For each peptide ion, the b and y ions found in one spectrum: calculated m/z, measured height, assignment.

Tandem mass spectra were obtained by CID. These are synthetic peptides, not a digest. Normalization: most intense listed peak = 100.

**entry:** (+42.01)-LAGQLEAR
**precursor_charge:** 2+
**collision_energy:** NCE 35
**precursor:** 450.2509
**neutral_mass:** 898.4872
175.119; 19 = y1,
227.139; 18 = b2,
246.156; 24 = y2,
284.160; 13 = b3,
308.674; 2 = y5²⁺,
337.185; 5 = y6²⁺,
372.704; 100 = y7²⁺,
375.199; 36 = y3,
412.219; 17 = b4,
488.283; 34 = y4,
525.303; 36 = b5,
616.341; 16 = y5,
654.346; 27 = b6,
673.363; 36 = y6,
725.383; 13 = b7,
744.400; 31 = y7

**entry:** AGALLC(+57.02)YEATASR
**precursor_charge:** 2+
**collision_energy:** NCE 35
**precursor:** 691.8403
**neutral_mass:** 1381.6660
200.103; 1 = b3,
262.151; 6 = y2,
313.187; 14 = b4,
333.188; 10 = y3,
399.193; 3 = y7²⁺,
426.271; 21 = b5,
434.236; 20 = y4,
479.208; 3 = y8²⁺,
505.273; 21 = y5,
535.750; 6 = y9²⁺,
586.302; 20 = b6,
592.292; 13 = y10²⁺,
627.811; 29 = y11²⁺,
634.315; 26 = y6,
656.322; 15 = y12²⁺,
749.365; 10 = b7,
797.379; 44 = y7,
878.408; 13 = b8,
949.445; 15 = b9,
957.409; 100 = y8,
1050.492; 9 = b10,
1070.494; 42 = y9,
1121.530; 4 = b11,
1183.578; 3 = y10,
1208.562; 5 = b12

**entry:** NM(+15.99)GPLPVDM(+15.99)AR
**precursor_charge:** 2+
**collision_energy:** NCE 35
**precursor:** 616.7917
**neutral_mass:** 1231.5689
262.086; 16 = b2,
319.107; 4 = b3,
352.673; 3 = y6²⁺,
393.191; 5 = y3,
457.742; 3 = y8²⁺,
486.253; 8 = y9²⁺,
508.218; 15 = y4,
529.244; 19 = b5,
559.770; 14 = y10²⁺,
607.287; 5 = y5,
704.340; 100 = y6,
725.365; 5 = b7,
817.424; 2 = y7,
840.392; 4 = b8,
914.476; 24 = y8,
971.498; 56 = y9,
1058.464; 2 = b10

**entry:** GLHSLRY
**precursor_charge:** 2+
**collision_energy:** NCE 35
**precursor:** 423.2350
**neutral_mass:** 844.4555
171.113; 1 = b2,
182.081; 3 = y1,
308.172; 12 = b3,
332.698; 13 = b6²⁺,
338.182; 100 = y2,
395.204; 7 = b4,
451.266; 6 = y3,
538.298; 36 = y4,
675.357; 8 = y5

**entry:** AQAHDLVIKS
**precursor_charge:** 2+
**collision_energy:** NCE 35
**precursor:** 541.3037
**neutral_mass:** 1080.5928
200.103; 7 = b2,
234.145; 13 = y2,
271.140; 3 = b3,
347.229; 8 = y3,
368.193; 2 = b7²⁺,
406.237; 3 = y7²⁺,
408.199; 5 = b4,
424.735; 3 = b8²⁺,
441.756; 16 = y8²⁺,
446.297; 7 = y4,
488.782; 8 = b9²⁺,
505.785; 9 = y9²⁺,
523.226; 37 = b5,
559.381; 6 = y5,
636.310; 9 = b6,
674.408; 12 = y6,
735.378; 45 = b7,
811.467; 13 = y7,
848.462; 100 = b8,
882.504; 23 = y8

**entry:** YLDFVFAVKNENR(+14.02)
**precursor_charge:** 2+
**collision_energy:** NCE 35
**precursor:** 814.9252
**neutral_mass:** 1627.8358
277.155; 3 = b2,
303.178; 12 = y2,
387.217; 1 = y6²⁺,
392.182; 16 = b3,
432.220; 3 = y3,
496.270; 8 = y8²⁺,
539.250; 7 = b4,
546.263; 37 = y4,
619.338; 34 = y10²⁺,
638.318; 9 = b5,
663.840; 1 = b11²⁺,
674.358; 51 = y5,
676.852; 28 = y11²⁺,
733.394; 7 = y12²⁺,
773.426; 35 = y6,
785.387; 6 = b6,
844.464; 45 = y7,
856.424; 9 = b7,
955.492; 9 = b8,
991.532; 100 = y8,
1083.587; 4 = b9,
1090.600; 24 = y9,
1197.630; 1 = b10,
1237.669; 4 = y10,
1326.673; 13 = b11,
1352.696; 7 = y11,
1440.716; 3 = b12

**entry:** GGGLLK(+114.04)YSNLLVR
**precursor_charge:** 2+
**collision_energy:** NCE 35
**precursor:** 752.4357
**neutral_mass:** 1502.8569
274.187; 6 = y2,
285.156; 5 = b4,
387.271; 14 = y3,
398.240; 8 = b5,
500.355; 10 = y4,
553.819; 11 = y8²⁺,
610.362; 27 = y9²⁺,
614.398; 14 = y5,
615.846; 3 = b11²⁺,
640.378; 46 = b6,
666.904; 7 = y10²⁺,
695.414; 47 = y11²⁺,
701.430; 47 = y6,
723.925; 7 = y12²⁺,
803.441; 21 = b7,
864.494; 100 = y7,
890.473; 7 = b8,
1004.516; 4 = b9,
1106.632; 43 = y8,
1117.600; 10 = b10,
1219.716; 9 = y9,
1230.684; 10 = b11,
1329.753; 14 = b12

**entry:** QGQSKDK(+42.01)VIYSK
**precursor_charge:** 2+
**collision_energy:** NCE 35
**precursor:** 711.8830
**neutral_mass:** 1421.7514
234.145; 26 = y2,
314.146; 5 = b3,
390.237; 7 = y6²⁺,
397.208; 100 = y3,
401.178; 9 = b4,
407.706; 44 = b7²⁺,
447.750; 8 = y7²⁺,
457.241; 15 = b8²⁺,
510.292; 55 = y4,
511.798; 11 = y8²⁺,
513.783; 5 = b9²⁺,
529.273; 26 = b5,
555.314; 21 = y9²⁺,
595.314; 7 = b10²⁺,
609.361; 31 = y5,
619.343; 21 = y10²⁺,
638.830; 34 = b11²⁺,
644.300; 19 = b6,
647.854; 70 = y11²⁺,
779.466; 80 = y6,
814.405; 8 = b7,
894.493; 68 = y7,
913.474; 19 = b8,
1022.588; 22 = y8,
1026.558; 28 = b9,
1109.620; 35 = y9,
1189.621; 25 = b10,
1237.679; 4 = y10,
1276.653; 13 = b11,
1294.700; 4 = y11

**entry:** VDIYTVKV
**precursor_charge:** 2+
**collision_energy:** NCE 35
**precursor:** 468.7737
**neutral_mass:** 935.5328
215.103; 14 = b2,
223.652; 2 = y4²⁺,
246.181; 5 = y2,
328.187; 9 = b3,
345.250; 19 = y3,
361.726; 9 = y6²⁺,
410.234; 100 = b7²⁺,
419.239; 22 = y7²⁺,
446.297; 38 = y4,
491.250; 4 = b4,
592.298; 7 = b5,
609.361; 25 = y5,
691.366; 20 = b6,
722.445; 41 = y6,
819.461; 24 = b7,
837.472; 9 = y7

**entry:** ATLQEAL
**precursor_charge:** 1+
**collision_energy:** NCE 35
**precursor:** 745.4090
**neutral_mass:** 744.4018
414.235; 10 = b4,
460.240; 8 = y4,
543.277; 42 = b5,
573.324; 9 = y5,
614.314; 100 = b6,
674.372; 1 = y6

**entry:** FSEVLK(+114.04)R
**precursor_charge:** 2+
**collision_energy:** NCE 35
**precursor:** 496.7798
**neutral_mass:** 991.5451
175.119; 20 = y1,
235.108; 30 = b2,
315.208; 3 = y4²⁺,
364.150; 26 = b3,
379.730; 11 = y5²⁺,
409.724; 7 = b6²⁺,
417.257; 59 = y2,
423.246; 22 = y6²⁺,
463.219; 34 = b4,
530.341; 100 = y3,
576.303; 15 = b5,
629.409; 63 = y4,
758.452; 70 = y5,
818.441; 25 = b6,
845.484; 24 = y6